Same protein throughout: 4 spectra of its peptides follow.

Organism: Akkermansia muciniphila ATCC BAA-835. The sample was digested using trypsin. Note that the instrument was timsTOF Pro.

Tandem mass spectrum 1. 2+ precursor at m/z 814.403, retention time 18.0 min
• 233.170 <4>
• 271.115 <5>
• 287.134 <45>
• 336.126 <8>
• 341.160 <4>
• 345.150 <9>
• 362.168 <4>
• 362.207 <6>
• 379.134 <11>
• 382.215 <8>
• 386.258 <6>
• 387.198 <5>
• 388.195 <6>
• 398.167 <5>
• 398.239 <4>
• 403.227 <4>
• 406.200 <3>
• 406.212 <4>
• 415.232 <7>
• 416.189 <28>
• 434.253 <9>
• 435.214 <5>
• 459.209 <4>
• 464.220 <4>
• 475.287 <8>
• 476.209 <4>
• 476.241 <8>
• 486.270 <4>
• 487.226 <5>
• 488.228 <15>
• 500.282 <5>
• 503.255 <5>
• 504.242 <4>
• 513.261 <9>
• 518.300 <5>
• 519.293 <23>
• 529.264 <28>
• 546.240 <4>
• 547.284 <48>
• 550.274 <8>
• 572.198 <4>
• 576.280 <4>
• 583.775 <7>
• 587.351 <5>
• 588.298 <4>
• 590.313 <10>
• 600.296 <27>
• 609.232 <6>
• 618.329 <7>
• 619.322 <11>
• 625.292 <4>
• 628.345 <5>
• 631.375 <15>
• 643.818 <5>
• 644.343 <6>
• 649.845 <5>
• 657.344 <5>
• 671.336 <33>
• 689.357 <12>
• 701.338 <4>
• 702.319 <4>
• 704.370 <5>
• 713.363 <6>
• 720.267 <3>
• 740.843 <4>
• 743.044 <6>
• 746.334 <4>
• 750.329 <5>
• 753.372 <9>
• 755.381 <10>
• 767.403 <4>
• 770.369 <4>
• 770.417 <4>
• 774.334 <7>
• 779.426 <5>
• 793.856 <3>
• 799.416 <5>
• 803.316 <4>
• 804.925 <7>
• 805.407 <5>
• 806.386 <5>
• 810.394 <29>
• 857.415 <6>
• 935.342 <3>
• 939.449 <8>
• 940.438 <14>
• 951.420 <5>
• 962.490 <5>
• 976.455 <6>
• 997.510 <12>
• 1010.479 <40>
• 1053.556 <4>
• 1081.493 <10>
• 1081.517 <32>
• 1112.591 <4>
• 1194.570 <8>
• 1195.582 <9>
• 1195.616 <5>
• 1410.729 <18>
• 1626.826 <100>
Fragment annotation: 362.21 y4, 475.29 y5, 590.31 y6, 753.37 y7, 810.39 y8, 939.45 y9, 1010.48 y10, 1081.52 y11, 671.34 y13 2+, 287.13 b3, 547.28 b5, 618.33 b6, 689.36 b7, 770.37 y15-NH3 2+, 416.19 b4-H2O, 857.42 b9-H2O, 519.29 a5, 805.41 prec-H2O 2+
Possible sequences:
- ANTFLAAEGYDLGASK, near certain, 99%

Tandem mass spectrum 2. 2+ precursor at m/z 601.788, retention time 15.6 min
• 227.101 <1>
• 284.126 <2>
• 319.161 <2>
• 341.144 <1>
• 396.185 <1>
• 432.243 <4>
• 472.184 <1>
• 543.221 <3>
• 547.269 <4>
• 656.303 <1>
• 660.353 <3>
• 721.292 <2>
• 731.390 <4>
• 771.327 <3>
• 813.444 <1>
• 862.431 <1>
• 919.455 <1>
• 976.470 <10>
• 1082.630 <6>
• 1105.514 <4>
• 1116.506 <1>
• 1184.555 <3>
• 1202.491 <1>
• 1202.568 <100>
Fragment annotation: 319.16 y3, 432.24 y4, 547.27 y5, 660.35 y6, 731.39 y7, 862.43 y8, 919.46 y9, 976.47 y10, 1105.51 y11, 227.10 b2, 284.13 b3, 341.14 b4, 472.18 b5, 543.22 b6, 656.30 b7, 771.33 b8, 1202.57 prec
Possible sequences:
- PEGGMAIDIGDK, near certain, 99%

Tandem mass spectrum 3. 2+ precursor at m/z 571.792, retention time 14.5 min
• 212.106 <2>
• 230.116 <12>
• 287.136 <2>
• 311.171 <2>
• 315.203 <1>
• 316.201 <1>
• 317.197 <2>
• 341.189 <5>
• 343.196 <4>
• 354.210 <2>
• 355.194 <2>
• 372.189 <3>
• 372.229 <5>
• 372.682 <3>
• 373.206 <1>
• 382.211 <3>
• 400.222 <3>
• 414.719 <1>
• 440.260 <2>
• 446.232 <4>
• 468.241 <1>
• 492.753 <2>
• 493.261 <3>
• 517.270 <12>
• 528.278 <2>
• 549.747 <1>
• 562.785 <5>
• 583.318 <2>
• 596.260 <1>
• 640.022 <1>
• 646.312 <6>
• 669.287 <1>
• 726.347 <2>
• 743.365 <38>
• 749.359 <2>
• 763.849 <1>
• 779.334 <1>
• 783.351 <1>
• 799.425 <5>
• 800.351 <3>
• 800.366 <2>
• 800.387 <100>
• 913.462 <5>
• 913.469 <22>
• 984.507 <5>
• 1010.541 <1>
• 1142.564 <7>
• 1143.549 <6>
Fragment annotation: 317.20 y3, 446.23 y4, 517.27 y5, 646.31 y6, 743.37 y7, 372.19 y7 2+, 800.39 y8, 913.47 y9, 984.51 y10, 492.75 y10 2+, 528.28 y11 2+, 230.12 b3, 343.20 b4, 400.22 b5, 726.35 y7-NH3, 783.35 y8-NH3, 212.11 b3-H2O, 382.21 b5-H2O, 315.20 a4, 562.79 prec-H2O 2+
Possible sequences:
- SAAIGPEAEAAR, near certain, 99%

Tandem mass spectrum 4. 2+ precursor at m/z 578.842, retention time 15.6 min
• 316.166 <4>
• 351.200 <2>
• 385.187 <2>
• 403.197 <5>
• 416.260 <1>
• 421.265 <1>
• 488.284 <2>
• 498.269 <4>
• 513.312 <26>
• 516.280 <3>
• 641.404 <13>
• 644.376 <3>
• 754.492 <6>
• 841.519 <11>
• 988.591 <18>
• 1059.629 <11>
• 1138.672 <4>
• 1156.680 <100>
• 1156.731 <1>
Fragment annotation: 416.26 y4, 513.31 y5, 641.40 y6, 754.49 y7, 841.52 y8, 421.27 y8 2+, 988.59 y9, 1059.63 y10, 316.17 b3, 403.20 b4, 516.28 b5, 644.38 b6, 385.19 b4-H2O, 498.27 b5-H2O, 488.28 a5, 1156.68 prec
Possible sequences:
- PAFSLKPVAAR, near certain, 99%

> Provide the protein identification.
Phosphoglycerate kinase (pgk, B2UKW8).

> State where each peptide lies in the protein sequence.
PAFSLKPVAAR (69-79), SAAIGPEAEAAR (92-103), ANTFLAAEGYDLGASK (223-238), PEGGMAIDIGDK (292-303).

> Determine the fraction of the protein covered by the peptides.
51 of 403 residues; coverage 13%.